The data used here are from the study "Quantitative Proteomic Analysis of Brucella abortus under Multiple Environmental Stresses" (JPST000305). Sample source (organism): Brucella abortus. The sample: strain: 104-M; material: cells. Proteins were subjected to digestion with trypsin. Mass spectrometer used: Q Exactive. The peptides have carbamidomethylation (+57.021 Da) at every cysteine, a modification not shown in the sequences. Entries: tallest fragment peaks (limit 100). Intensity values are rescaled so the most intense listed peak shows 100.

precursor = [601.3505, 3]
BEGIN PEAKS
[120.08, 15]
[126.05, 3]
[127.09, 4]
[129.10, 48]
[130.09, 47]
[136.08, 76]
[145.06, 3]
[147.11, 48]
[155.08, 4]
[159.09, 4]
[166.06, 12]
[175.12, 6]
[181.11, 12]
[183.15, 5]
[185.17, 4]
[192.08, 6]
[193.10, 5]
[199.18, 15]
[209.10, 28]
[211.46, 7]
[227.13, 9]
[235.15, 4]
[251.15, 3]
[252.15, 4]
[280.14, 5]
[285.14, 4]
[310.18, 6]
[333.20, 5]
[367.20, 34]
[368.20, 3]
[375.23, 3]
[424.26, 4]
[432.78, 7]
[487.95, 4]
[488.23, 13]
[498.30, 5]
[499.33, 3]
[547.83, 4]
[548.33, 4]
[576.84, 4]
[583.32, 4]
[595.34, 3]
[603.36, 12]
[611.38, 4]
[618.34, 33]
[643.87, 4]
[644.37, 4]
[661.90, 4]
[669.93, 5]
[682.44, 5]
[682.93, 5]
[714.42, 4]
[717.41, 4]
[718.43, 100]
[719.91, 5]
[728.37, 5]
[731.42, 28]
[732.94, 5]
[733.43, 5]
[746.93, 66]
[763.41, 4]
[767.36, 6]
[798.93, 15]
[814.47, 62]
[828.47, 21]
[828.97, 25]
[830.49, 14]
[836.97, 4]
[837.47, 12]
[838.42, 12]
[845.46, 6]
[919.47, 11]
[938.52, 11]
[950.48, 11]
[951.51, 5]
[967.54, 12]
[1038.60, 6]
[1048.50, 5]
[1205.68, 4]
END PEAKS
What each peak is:
147.11	y(1) +K
310.18	y(2) +Y
367.20	y(3) +G
728.37	y(6) +FVD
498.30	b(4)
432.78	b(7)^2+ +PIR
611.38	b(10)^2+ +PLF
718.43	b(12)^2+ +VD
746.93	b(13)^2+ +G
828.47	b(14)^2+ +Y
129.10	y(1)-H2O
130.09	y(1)-NH3
643.87	y(11)-H2O^2+
424.26	b(7)-NH3^2+
199.18	a(2)
595.34	p-H2O^3+
120.08	imm F
136.08	imm Y
644.37	y(11)-H2O^2+ isotope
828.97	b(14)^2+ isotope
Peptide call: LIDRPIRPLFVDGYK, probability 99%
Error: +2.6 ppm
Matched intensity: 52%
Cleavages seen: 7 of 14
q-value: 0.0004
Residues whose order the peaks leave open: L1-R4, P5-R7, P8-L9, V11-D12
Probable co-eluting peptide: AHASTEGLAHVLPAFAGR (3+), giving y(1) 175.12, b(2) 209.10, b(3) 280.14, y(6) 618.34, y(7) 731.42, y(8) 830.49, y(10) 1038.60